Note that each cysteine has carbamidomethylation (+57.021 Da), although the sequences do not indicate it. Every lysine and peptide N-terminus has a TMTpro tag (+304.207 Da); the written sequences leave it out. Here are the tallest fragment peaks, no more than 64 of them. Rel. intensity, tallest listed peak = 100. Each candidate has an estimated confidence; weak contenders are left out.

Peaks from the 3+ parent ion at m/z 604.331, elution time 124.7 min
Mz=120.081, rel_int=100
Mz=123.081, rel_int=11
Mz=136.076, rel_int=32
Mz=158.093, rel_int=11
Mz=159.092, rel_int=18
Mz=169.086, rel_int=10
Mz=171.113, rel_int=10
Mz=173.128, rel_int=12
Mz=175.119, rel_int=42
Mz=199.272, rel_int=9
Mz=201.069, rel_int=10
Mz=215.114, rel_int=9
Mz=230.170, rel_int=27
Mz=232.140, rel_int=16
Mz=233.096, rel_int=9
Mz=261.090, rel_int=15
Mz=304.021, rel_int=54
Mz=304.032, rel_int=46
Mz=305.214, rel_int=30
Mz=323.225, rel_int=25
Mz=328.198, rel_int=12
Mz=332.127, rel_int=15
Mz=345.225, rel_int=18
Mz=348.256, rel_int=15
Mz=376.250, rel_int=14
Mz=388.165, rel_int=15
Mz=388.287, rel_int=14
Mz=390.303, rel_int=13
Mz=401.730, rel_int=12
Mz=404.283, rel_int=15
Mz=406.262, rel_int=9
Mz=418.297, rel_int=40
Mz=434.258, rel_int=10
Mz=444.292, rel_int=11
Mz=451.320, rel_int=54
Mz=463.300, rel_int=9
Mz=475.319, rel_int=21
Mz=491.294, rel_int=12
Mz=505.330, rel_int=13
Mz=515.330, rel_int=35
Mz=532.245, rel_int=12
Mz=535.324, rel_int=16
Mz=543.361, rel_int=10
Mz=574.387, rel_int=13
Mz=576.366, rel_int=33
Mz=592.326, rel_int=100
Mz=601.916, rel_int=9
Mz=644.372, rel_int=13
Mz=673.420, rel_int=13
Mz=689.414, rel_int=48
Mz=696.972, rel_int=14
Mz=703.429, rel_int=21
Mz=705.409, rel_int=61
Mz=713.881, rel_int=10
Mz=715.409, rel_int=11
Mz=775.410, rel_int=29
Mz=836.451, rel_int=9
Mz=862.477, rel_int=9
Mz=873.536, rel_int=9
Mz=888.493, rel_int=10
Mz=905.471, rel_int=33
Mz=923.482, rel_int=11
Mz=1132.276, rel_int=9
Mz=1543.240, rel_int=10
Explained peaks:
158.09 y1-NH3
175.12 y1
215.11 y2-NH3
232.14 y2
305.21 tag ion
328.20 y3-NH3
332.13 internal MEA
345.23 y3
348.26 a1
376.25 b1
444.29 y4
515.33 y5
592.33 b3
644.37 y6
705.41 b4
775.41 y7
836.45 b5
888.49 y8
905.47 b6-H2O
923.48 b6
Best candidate: ATDLMSIMEAVLGR (prob. 99%)
Mods: only the fixed ones; Molecular formula: C71[13C]7H136N18[15N]2O24S2; Residues whose order the peaks leave open: T2-D3

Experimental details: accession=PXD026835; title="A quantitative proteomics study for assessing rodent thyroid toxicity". The material is from Rattus norvegicus. Digest: trypsin. For these measurements the instrument was Q Exactive HF and fragmentation was done by HCD.